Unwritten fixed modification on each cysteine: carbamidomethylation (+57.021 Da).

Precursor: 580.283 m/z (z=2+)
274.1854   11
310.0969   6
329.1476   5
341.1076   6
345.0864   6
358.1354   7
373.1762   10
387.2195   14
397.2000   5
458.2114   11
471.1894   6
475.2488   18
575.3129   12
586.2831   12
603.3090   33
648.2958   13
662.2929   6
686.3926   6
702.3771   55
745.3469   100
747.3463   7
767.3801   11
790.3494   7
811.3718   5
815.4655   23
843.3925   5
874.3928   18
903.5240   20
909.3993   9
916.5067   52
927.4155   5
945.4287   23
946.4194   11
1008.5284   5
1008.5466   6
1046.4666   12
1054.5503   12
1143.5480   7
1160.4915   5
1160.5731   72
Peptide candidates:
1) LTAEPSGDDVR, 99%
Formula: C47H78N14O20; Monoisotopic mass: 1158.5517 Da; Share of listed intensity explained: 29%; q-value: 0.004; Source protein: Collagen alpha-3(VI) chain (Col6a3, E9PWQ3); Protein positions: 1136-1146; Species: Mus musculus; Observed mass: 1158.551 Da; Specificity: one end was not made by the enzyme; Order not fixed by the main ion series: S6-D9, V10-R11
Identified fragments: y(2) at 274.1854, y(7)++ at 373.1762, y(6) at 648.2958, y(7) at 745.3469, y(8) at 874.3928, y(9)-H2O at 927.4155, y(9) at 945.4287, y(10) at 1046.4666

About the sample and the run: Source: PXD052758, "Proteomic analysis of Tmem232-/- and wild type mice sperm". The sample was prepared from Mus musculus. The peptides come from proteins digested with trypsin. Mass spectrometer used: timsTOF Pro. The peak lists were processed by MaxQuant, which moves fragments of known charge to their 1+ m/z.